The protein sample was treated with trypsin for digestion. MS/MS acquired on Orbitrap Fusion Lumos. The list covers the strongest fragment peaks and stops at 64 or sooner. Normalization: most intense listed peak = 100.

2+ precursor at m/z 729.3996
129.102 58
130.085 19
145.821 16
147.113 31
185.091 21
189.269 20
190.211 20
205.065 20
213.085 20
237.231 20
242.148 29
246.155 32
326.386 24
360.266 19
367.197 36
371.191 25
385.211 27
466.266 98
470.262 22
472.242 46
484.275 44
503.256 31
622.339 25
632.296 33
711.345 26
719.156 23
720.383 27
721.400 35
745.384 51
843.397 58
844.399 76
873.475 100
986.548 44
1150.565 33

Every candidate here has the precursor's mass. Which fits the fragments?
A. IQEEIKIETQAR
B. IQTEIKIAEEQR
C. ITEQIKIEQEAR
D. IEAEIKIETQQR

C, i.e. ITEQIKIEQEAR. Matched ions (b and y): 3 for A, 6 for B, 8 for C and 0 for D.

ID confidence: 99%
Peak labels: y(2) 246.155; internal-EQI 371.191; b(4) 472.242; y(4) 503.256; y(10)²⁺ 622.339; y(5) 632.296; p-H2O²⁺ 720.383; y(6) 745.384; y(7) 873.475; y(8) 986.548